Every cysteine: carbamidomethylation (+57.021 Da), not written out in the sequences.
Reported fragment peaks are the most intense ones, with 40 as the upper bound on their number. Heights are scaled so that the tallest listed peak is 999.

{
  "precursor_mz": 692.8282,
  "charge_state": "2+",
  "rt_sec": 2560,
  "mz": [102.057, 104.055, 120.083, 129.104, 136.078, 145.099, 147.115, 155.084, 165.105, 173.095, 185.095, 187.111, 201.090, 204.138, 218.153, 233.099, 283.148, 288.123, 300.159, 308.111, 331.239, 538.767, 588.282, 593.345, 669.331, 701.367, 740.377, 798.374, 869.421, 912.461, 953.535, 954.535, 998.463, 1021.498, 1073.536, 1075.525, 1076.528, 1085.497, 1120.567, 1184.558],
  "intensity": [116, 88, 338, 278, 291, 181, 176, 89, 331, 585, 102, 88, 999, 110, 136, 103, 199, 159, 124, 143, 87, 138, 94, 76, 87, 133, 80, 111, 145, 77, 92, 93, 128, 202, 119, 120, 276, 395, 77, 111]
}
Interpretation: AEVSEEM[+15.9949]FDLAK
Confidence: almost certain
Alternative assignments: none
Mods: oxidation on M7 | Chemical formula: C59H93N13O23S | Matched intensity: 57% | Backbone bonds with an ion: 8 of 11 | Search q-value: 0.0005 | Precursor neutral mass: 1383.642 Da | Order not shown by the fragments: A1-E2, M7-D9
Peak identities: 102.057 imm E; 104.055 imm M; 120.083 imm F; 129.104 y1-H2O; 147.115 y1; 173.095 a2; 187.111 int(VS); 201.090 b2; 218.153 y2; 300.159 b3; 331.239 y3; 740.377 y6; 869.421 y7; 998.463 y8; 1021.498 y9-CH4SO; 1085.497 y9; 1120.567 y10-CH4SO; 1184.558 y10

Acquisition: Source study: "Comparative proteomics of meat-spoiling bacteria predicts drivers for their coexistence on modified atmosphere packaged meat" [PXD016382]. The sample: material: bacterial cells; medium: meat simulation medium; time: exponential growth phase. Protein cleavage by trypsin. The fragmentation method was HCD, and the measurements were made on Q Exactive HF-X.